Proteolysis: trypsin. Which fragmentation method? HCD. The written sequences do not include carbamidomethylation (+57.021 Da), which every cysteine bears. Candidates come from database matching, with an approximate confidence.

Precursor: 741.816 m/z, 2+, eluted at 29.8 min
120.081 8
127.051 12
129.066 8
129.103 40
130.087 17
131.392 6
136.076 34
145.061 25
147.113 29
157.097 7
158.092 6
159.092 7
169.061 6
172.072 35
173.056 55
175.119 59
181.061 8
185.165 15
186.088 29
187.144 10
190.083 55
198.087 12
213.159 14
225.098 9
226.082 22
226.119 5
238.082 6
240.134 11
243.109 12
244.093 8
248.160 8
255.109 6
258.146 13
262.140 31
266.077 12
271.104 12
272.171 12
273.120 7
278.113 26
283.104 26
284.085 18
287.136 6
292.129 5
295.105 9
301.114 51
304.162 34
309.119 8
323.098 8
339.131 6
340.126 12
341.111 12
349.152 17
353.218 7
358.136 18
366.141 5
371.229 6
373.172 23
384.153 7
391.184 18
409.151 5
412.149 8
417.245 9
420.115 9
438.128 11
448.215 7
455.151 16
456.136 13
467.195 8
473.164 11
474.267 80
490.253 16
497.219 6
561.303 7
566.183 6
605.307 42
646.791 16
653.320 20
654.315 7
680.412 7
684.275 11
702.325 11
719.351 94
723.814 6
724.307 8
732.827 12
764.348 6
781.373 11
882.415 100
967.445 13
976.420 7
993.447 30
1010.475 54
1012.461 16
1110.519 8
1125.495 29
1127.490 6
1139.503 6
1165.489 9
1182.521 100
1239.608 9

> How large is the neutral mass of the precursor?
Neutral mass = 2 × (m/z − 1.00728) = 1481.617 Da.

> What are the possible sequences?
1) DGQGDQYNMGIER (very strong)

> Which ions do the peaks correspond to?
imm. Y	136.076
a(2)	145.061
y(1)-17	158.092
b(2)	173.056
y(1)	175.119
internal GQ	186.088
internal GQG	243.109
internal DQ	244.093
a(3)	273.120
internal YN	278.113
b(3)-18	283.104
b(3)-17	284.085
y(2)-17	287.136
internal QY	292.129
b(3)	301.114
y(2)	304.162
b(4)-18	340.126
b(4)-17	341.111
b(4)	358.136
internal YNM	409.151
y(3)	417.245
b(5)-18	455.151
b(5)-17	456.136
b(5)	473.164
y(4)	474.267
y(5)	605.307
y(11)-18^2	646.791
y(6)-17	702.325
y(6)	719.351
y(7)	882.415
y(8)-17	993.447
y(8)	1010.475
y(9)	1125.495
y(10)-17	1165.489
y(10)	1182.521

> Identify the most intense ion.
It is y(10) at m/z 1182.521: the last 10 residues (GDQYNMGIER), charge 1+.

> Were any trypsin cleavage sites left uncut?
No missed sites.